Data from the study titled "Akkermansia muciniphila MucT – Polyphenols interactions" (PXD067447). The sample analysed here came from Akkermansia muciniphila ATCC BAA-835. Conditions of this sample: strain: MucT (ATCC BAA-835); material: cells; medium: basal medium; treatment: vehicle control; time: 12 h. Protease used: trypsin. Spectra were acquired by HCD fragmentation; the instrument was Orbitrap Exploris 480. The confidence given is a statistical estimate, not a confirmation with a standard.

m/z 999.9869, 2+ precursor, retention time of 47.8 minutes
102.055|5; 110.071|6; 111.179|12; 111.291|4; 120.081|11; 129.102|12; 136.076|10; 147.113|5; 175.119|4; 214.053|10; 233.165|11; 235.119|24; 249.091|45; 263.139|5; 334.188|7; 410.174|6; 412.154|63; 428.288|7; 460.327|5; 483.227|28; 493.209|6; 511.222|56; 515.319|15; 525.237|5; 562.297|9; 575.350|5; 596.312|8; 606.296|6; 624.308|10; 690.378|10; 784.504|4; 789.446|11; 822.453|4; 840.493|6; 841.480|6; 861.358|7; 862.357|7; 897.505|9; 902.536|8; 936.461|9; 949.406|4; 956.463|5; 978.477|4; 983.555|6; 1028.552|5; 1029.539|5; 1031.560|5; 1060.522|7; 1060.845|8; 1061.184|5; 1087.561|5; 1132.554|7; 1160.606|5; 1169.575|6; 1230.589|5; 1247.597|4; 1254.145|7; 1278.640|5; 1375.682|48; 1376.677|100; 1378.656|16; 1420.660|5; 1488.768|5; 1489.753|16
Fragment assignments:
147.113  y1+
428.288  y4+
515.319  y5+
840.493  y8+
897.505  y9+
1028.552  y10+
1278.640  y12+
1375.682  y13+
1488.768  y14+
249.091  b2+
412.154  b3+
511.222  b4+
624.308  b5+
129.102  y1-H2O+
493.209  b4-H2O+
606.296  b5-H2O+
1420.660  b13-CH4SO+
483.227  a4+
596.312  a5+
263.139  internal YV
410.174  internal M[Oxidation]YV
120.081  imm(F)
136.076  imm(Y)
Peptide call: TM[Oxidation]YVIPFCMGPLDSPLAK [highly likely, 90%]
Modified residues: oxidation on M2; Chemical formula: C91H143N19O25S3; Intensity explained: 49%; Precursor neutral mass: 1997.959 Da